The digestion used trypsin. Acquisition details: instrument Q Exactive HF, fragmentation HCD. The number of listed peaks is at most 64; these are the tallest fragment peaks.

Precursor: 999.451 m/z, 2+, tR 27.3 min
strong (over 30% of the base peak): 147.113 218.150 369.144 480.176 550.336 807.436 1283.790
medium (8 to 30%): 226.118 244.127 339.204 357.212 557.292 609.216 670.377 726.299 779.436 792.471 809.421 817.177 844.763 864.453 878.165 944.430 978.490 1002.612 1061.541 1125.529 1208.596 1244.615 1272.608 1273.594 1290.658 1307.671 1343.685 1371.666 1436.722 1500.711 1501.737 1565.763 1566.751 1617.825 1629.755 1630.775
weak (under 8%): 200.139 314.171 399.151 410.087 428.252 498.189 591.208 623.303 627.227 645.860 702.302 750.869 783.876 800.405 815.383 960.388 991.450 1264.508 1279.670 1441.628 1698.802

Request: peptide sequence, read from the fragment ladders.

A neutral mass of 1996.887 Da follows from the precursor at m/z 999.451 with charge 2+.

Stepping through the y ions from the C-terminus, beginning from water plus a proton (19.018):
y1 147.113: +128.095 = K
y2 218.150: +71.037 = A
y3 369.144: +150.994 = C(+47.98)
y4 498.189: +129.045 = E
y5 627.227: +129.038 = E
y6 726.299: +99.072 = V
y ion 1441.628: +715.329 = a gap of unknown composition
Spacing between the final y ion and MH+: 556.27 = a gap of unknown composition

The b ladder begins at 1.007 (a proton) and is read from the N-terminus:
b2 244.127: +243.120 = a gap that fits D + K, or G + W, or R + S (order open)
b3 357.212: +113.085 = L/I
b4 428.252: +71.040 = A
b5 557.292: +129.040 = E
b6 670.377: +113.085 = L/I
b7 807.436: +137.059 = H
b8 864.453: +57.017 = G
b9 978.490: +114.037 = N
b10 1125.529: +147.039 = M(+15.99)
b11 1272.608: +147.079 = F
b12 1371.666: +99.058 = V
b13 1500.711: +129.045 = E
b14 1629.755: +129.044 = E
Whole peptide (MH+, less water) minus the last b ion: 350.13 = a gap of unknown composition

What the steps support is <243.120>LAELHGNM[+15.9949]FVEEC[+47.9847]AK; they leave the rest open. I and L are not distinguished.

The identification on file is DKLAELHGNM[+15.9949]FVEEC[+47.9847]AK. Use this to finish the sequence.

243.120: DK, 243.122 by calculation
Peptide mass: 1996.887 Da (calculated).

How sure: 90%
Assigned peaks: 147.113: y1 | 200.139: y2-H2O | 218.150: y2 | 226.118: b2-H2O | 244.127: b2 | 314.171: int. LAE | 339.204: b3-H2O | 357.212: b3 | 369.144: y3 | 410.087: int. EEC[+47.9847] | 428.252: b4 | 480.176: y4-H2O | 498.189: y4 | 557.292: b5 | 609.216: y5-H2O | 627.227: y5 | 670.377: b6 | 726.299: y6 | 750.869: b13²⁺ | 779.436: a7 | 807.436: b7 | 815.383: b14²⁺ | 864.453: b8 | 978.490: b9 | 1061.541: b10-CH4SO | 1125.529: b10 | 1244.615: a11 | 1272.608: b11 | 1307.671: b12-CH4SO | 1343.685: a12 | 1371.666: b12 | 1436.722: b13-CH4SO | 1441.628: y12 | 1500.711: b13 | 1565.763: b14-CH4SO | 1629.755: b14